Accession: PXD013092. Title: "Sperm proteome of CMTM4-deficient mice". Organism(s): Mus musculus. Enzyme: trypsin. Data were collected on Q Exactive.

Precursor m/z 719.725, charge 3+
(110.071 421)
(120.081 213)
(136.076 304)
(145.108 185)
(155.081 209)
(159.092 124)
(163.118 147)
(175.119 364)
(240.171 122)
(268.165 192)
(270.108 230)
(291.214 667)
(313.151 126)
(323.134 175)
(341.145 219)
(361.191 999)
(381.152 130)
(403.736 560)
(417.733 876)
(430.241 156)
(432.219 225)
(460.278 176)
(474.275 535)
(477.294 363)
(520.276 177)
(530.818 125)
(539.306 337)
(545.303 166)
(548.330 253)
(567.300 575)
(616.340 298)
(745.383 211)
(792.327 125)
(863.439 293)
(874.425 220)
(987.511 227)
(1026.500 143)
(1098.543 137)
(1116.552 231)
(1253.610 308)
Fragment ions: 291.214 -> y1 +K[iTRAQ4plex], 477.294 -> y2 +W, 548.330 -> y3 +A, 863.439 -> y6 +GEE, 432.219 -> y6²⁺, 1026.500 -> y7 +Y, 430.241 -> b3 +[iTRAQ4plex]-DLG, 567.300 -> b4 +H, 361.191 -> b6²⁺ +PG, 417.733 -> b7²⁺ +L, 474.275 -> b8²⁺ +L, 530.818 -> b9²⁺ +L, 539.306 -> a4, 155.081 -> internal PG, 268.165 -> internal PGL, 110.071 -> H immonium, 136.076 -> Y immonium, 159.092 -> W immonium, 145.108 -> cleaved tag
Match: [iTRAQ4plex]-DLGHPGLLLAYGEEAWK[iTRAQ4plex]
ID confidence: 99%
Monoisotopic mass: 2156.1510 Da | Bonds covered: 11 of 16 | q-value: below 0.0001 | Source protein: Ciliary microtubule inner protein 2A (Cimip2a, Q9D4K5) | Protein positions: 147-163 | Order not shown by the fragments: D1-G3, P5-G6, G12-E14